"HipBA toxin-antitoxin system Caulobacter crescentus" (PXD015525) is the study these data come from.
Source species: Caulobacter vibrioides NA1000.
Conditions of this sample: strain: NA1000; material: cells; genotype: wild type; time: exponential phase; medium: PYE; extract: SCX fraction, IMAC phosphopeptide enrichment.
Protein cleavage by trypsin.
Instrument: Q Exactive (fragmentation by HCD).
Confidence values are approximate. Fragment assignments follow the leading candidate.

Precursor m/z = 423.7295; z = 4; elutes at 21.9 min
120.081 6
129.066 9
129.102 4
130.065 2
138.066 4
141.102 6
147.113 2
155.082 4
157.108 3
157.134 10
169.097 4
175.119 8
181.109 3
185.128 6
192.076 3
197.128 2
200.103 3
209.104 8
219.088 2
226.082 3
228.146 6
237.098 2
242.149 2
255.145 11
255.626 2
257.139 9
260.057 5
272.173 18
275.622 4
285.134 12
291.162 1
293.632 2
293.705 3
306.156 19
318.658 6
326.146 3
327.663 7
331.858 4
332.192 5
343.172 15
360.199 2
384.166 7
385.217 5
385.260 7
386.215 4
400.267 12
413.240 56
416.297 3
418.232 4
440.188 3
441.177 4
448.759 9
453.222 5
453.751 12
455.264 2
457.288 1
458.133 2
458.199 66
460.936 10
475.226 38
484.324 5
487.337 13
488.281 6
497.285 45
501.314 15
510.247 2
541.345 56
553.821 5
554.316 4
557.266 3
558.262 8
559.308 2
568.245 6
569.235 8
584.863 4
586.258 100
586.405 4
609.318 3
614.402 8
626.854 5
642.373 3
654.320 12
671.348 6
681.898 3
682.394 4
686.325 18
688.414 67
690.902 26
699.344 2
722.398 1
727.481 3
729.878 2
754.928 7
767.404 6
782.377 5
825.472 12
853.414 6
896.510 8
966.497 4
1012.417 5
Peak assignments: y1 +R 175.119, y2 +P 272.173, y3 +L 385.260, y4 +V 484.324, y5 +G 541.345, y6 +F 688.414, y7 +H 825.472, y7++ 413.240, y8 +A 896.510, y8++ 448.759, y9++ +P 497.285, y9+++ 331.858, y10++ +L 553.821, b2 +RA 228.146, b3 +D 343.172, b4 +D 458.199, b5 +Q 586.258, b5++ 293.632, b6 +L 699.344, b12++ 654.320, y1-H2O 157.108, y2-NH3 255.145, b3-NH3 326.146, b4-H2O 440.188, b4-NH3 441.177, b5-H2O 568.245, b5-NH3 569.235, a5 558.262, a6 671.348, int PA-CO 141.102, int PA 169.097, int AH-CO 181.109, int AH 209.104, int HF-CO 257.139, int HF 285.134, int PAH 306.156, int PAHF 453.222, int PAHFG 510.247, int PAHFGV 609.318, immonium F 120.081, y9+++ isotope 332.192
Ranking:
#1 RADDQLPAHFGVLPR (99%)
Calculated mass: 1690.8903 Da | Explained intensity: 65% | Bond coverage: 13 of 14 | From protein: Conserved hypothetical cytosolic protein (CCNA_01109, A0A0H3C8N6) | Measured neutral mass: 1690.889 Da | Residues whose order the peaks leave open: R1-A2
Likely also present: IAGAPDRLGDILTPRK (4+), giving y1 147.113, b2 185.128, b3 242.149, y3 400.267, y4 501.314, y5 614.402, y6 727.481, b10 966.497